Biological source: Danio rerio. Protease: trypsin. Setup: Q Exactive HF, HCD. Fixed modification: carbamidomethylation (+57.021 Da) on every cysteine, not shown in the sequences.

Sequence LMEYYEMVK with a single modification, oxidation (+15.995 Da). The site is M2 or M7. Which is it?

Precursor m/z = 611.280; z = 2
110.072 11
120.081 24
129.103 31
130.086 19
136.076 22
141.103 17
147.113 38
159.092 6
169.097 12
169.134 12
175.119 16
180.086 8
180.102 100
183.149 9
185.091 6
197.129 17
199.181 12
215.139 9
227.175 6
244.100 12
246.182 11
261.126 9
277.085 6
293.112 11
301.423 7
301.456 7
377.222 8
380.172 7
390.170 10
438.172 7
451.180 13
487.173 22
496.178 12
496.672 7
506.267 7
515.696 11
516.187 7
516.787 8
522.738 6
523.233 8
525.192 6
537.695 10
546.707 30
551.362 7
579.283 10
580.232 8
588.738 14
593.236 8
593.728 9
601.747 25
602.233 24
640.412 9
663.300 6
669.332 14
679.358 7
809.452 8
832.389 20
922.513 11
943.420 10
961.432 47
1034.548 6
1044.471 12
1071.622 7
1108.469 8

A modification at M2 accounts for y5 at 669.332, y6 at 832.389 and y7 at 961.432, whereas one at M7 does not. The location is M2: LM[Oxidation]EYYEMVK.

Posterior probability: 0.99
Fragment ions: y1 147.11; y2 246.18; y3 377.22; y4 506.27; y5 669.33; y6 832.39; y7 961.43; y8 1108.47; b2 261.13; b3 390.17; y1-H2O 129.10; y1-NH3 130.09; y7-H2O 943.42; y8-CH4SO 1044.47; b2-CH4SO 197.13; precursor-CH4SO 2+ 579.28; imm Y 136.08